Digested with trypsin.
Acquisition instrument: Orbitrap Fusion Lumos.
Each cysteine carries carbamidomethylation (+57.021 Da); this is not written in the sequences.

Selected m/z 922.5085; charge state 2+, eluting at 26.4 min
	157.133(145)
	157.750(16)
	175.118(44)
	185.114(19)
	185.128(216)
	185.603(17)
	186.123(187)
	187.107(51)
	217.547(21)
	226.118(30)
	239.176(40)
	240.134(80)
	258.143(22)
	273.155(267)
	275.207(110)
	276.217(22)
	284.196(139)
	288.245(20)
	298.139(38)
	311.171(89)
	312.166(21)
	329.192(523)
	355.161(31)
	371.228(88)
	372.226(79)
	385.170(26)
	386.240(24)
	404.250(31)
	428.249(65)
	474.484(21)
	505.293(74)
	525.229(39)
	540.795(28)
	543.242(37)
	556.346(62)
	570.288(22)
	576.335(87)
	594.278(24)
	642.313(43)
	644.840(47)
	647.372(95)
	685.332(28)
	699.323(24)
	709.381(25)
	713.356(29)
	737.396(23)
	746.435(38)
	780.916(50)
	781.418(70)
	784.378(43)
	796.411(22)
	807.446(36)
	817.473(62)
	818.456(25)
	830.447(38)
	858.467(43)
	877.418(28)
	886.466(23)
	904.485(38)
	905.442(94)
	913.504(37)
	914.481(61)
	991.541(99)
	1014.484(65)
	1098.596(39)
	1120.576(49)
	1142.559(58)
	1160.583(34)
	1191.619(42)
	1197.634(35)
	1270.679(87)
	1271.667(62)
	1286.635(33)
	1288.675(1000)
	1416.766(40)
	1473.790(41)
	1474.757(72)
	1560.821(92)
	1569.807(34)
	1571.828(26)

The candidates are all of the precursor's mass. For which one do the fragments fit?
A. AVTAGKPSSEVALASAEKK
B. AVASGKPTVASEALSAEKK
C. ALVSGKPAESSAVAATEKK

It's C: ALVSGKPAESSAVAATEKK.

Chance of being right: 99%
Fragment matches: 157.133 (a2+), 185.128 (b2+), 186.123 (internal GK), 187.107 (internal VS), 240.134 (internal EK-H2O), 258.143 (internal EK), 273.155 (internal SGK), 275.207 (y2+), 284.196 (b3+), 298.139 (internal PAE), 371.228 (b4+), 372.226 (internal VSGK), 385.170 (internal PAES), 386.240 (y3-H2O+), 404.250 (y3+), 428.249 (b5+), 505.293 (y4+), 543.242 (internal PAESSA), 556.346 (b6+), 576.335 (y5+), 644.840 (y13++), 647.372 (y6+), 737.396 (y15++), 746.435 (y7+), 780.916 (y16++), 781.418 (y16++ isotope), 817.473 (y8+), 830.447 (y17++), 913.504 (precursor-H2O++), 991.541 (y10+), 1120.576 (y11+), 1191.619 (y12+), 1197.634 (b13+), 1288.675 (y13+), 1416.766 (y14+), 1473.790 (y15+), 1560.821 (y16+), 1569.807 (b17+)